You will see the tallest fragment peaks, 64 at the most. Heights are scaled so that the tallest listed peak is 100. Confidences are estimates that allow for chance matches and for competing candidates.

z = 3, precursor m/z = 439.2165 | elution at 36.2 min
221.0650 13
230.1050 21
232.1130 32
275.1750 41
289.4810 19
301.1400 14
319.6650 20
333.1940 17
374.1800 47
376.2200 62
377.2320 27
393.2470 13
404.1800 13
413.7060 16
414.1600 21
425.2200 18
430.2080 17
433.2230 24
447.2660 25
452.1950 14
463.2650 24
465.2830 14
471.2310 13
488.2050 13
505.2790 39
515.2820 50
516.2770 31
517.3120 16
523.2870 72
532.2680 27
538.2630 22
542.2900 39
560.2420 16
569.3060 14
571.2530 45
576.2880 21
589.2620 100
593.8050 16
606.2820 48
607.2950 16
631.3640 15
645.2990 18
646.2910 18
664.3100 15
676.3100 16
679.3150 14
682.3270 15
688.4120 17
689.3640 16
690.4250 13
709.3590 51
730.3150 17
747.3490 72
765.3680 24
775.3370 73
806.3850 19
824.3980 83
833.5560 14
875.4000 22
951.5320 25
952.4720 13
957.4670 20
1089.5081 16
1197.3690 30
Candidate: ESFKDWFTQK
Confidence: 0.99
Elemental formula: C62H86N14O18
Backbone bonds with an ion: 7 of 9
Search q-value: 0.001
Residues whose order the peaks leave open: S2-F3, Q9-K10
Peak annotations: y2 275.1750; y3 376.2200; y6-NH3++ 404.1800; KDW internal 430.2080; y4-H2O 505.2790; y4 523.2870; b5-H2O 589.2620; y9++ 593.8050; y5 709.3590; b6-H2O 775.3370; y6-H2O 806.3850; y6 824.3980; y7 952.4720

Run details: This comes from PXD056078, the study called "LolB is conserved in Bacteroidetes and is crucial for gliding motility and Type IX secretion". Source organism: Flavobacterium johnsoniae. The peptides come from proteins digested with trypsin. The instrument used was timsTOF Pro.